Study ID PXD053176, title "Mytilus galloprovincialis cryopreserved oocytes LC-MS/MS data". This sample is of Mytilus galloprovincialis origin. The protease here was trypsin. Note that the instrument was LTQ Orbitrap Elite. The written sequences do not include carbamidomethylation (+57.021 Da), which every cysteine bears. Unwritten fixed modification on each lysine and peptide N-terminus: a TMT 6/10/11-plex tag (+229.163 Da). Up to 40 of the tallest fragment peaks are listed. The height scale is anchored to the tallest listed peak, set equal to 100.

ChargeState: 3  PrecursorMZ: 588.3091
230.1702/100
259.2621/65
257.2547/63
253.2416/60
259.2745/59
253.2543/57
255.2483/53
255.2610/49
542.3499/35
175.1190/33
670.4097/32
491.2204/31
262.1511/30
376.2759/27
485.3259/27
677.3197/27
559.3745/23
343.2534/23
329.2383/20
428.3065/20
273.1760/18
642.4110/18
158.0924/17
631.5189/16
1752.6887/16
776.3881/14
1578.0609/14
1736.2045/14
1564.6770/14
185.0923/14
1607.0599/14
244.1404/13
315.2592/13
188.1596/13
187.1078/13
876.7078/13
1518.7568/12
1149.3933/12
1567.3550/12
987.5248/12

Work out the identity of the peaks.
y1 at 175.1190; y2 at 262.1511; y5 at 491.2204; y7 at 677.3197; y8 at 776.3881; b1 at 329.2383; b2 at 428.3065; b3 at 485.3259; b4 at 542.3499; b5 at 670.4097; b8 at 987.5248; y1-NH3 at 158.0924; y2-H2O at 244.1404; a5 at 642.4110; cleaved tag at 230.1702

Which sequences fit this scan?
VVGGQTTDVSVGGN[Deamidated]SR
Probability correct: 95%
Could also be: none

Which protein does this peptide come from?
Hemicentin (MGAL_10B047027, A0A8B6FU41), residues 372 to 387.